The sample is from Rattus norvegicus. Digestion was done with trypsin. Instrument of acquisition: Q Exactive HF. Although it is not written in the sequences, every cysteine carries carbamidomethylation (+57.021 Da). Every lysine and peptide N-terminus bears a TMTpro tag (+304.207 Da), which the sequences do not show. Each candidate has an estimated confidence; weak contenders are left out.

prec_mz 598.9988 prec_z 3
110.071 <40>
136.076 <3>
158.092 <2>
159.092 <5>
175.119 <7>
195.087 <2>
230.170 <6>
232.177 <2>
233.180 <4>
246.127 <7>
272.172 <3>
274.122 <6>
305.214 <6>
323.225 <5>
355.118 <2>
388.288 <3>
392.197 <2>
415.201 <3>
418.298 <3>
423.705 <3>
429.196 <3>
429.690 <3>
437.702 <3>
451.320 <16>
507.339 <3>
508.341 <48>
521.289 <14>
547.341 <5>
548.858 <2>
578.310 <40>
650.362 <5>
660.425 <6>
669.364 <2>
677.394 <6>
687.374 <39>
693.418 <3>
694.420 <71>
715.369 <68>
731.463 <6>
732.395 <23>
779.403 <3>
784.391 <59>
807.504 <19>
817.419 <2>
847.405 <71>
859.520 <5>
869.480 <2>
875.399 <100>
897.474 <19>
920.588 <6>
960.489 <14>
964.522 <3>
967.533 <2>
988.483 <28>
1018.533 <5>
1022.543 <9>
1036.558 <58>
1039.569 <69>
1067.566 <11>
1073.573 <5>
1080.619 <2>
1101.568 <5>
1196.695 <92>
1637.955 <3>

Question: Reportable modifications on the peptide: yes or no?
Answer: No modifications to list.

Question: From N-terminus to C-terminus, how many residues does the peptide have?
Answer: 10 residues long.

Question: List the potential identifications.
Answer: TDGHCLIWGK
Reliability: high
Also possible: none

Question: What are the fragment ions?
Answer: H immonium (110.071), W immonium (159.092), int(GH) (195.087), int(CL-CO) (246.127), int(CL) (274.122), cleaved tag (305.214), int(GHC) (355.118), b5-H2O^2+ (429.196), y1 (451.320), y2 (508.341), b2 (521.289), b3 (578.310), y3-NH3 (677.394), a4 (687.374), y3 (694.420), b4 (715.369), y4 (807.504), a5 (847.405), b5 (875.399), y5 (920.588), a6 (960.489), b6 (988.483), a7 (1073.573), y6 (1080.619), b7 (1101.568)
Probably co-isolated: LELAQYR [z=2] - y1 (175.119), b2 (547.341), y5 (650.362), b3 (660.425), b4 (731.463), y6 (779.403), b5 (859.520)